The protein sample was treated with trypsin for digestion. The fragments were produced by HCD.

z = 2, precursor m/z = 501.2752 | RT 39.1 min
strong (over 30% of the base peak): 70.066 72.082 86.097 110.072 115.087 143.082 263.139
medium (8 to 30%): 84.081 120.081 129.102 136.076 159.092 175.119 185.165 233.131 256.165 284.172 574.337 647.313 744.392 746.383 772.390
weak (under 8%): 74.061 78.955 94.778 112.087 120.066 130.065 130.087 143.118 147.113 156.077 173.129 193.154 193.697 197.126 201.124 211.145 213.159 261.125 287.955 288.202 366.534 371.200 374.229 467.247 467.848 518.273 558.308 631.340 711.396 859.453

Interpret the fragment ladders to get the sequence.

At charge 2+, a precursor m/z of 501.2752 gives a neutral mass of 1000.536 Da.

The y ladder begins at 19.018 (water plus a proton) and is read from the C-terminus:
y1 147.113: +128.095 = K
y2 284.172: +137.059 = H
y3 371.200: +87.028 = S
y4 518.273: +147.073 = F
y5 647.313: +129.040 = E
y6 746.383: +99.070 = V
From the last y ion up to MH+: 255.16 = tentatively R + V, order unknown

The b ladder begins at 1.007 (a proton) and is read from the N-terminus:
b? 143.082: +142.075 = a mass that would fit A + A
b? 256.165: +113.083 = L/I
b? 631.340: +375.175 = residues left unassigned
Whole peptide (MH+, less water) minus the last b ion: 352.19 = residues left unassigned

Result: [142.075]LVEFSHK, incomplete where a mass is shown. L = Leu or Ile.

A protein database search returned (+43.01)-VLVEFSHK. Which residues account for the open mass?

142.075: (+43.01)-V, 142.074 by calculation
Calculated mass 1000.534 Da; observed 1000.536 Da.

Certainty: 0.99
Ion assignments: 147.113 (y1), 284.172 (y2), 371.200 (y3), 518.273 (y4), 647.313 (y5), 746.383 (y6), 143.082 (b1), 256.165 (b2), 631.340 (b5), 129.102 (y1-H2O), 130.087 (y1-NH3), 115.087 (a1), 185.165 (int LV-CO), 213.159 (int LV), 72.082 (Imm-V), 84.081 (Imm-K-NH3), 86.097 (Imm-L/I), 110.072 (Imm-H), 120.081 (Imm-F)